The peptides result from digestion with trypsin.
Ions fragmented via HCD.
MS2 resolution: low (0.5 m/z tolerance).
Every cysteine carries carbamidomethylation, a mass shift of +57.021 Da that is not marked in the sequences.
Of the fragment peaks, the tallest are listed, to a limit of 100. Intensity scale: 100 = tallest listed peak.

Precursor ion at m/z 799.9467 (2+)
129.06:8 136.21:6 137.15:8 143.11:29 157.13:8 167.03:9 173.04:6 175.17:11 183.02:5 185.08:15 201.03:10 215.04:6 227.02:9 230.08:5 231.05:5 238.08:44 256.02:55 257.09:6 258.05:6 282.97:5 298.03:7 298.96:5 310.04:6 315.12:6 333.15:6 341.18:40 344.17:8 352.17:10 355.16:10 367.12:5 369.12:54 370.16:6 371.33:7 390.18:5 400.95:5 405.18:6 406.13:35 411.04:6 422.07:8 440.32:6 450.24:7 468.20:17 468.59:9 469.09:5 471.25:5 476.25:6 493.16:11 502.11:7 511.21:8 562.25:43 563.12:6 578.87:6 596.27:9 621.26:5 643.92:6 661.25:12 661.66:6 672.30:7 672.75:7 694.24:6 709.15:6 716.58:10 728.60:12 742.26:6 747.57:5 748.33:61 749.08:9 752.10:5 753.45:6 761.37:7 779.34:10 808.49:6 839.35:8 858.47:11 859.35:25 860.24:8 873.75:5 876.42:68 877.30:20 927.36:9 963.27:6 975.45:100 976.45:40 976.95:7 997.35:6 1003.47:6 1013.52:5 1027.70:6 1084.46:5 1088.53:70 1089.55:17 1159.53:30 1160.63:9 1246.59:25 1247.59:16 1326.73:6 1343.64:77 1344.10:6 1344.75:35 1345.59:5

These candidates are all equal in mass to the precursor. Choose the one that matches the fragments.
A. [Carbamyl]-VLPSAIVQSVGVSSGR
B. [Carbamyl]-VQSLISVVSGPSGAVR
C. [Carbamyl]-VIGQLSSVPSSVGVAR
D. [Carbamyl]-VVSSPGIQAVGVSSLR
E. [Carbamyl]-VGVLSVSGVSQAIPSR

[Carbamyl]-VLPSAIVQSVGVSSGR, option A.

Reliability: 85%
Explained peaks: 143.11 is b1 | 157.13 is y1-H2O | 175.17 is y1 | 215.04 is y2-NH3 | 238.08 is b2-H2O | 256.02 is b2 | 406.13 is y4 | 440.32 is b4 | 493.16 is b5-H2O | 511.21 is b5 | 562.25 is y6 | 563.12 is y6 isotope | 596.27 is a6 | 661.25 is y7 | 672.30 is y14 2+ | 748.33 is y8 | 858.47 is y9-H2O | 859.35 is y9-NH3 | 860.24 is y9-NH3 isotope | 876.42 is y9 | 877.30 is y9 isotope | 975.45 is y10 | 976.45 is y10 isotope | 1088.53 is y11 | 1089.55 is y11 isotope | 1159.53 is y12 | 1160.63 is y12 isotope | 1246.59 is y13 | 1247.59 is y13 isotope | 1326.73 is y14-NH3 | 1343.64 is y14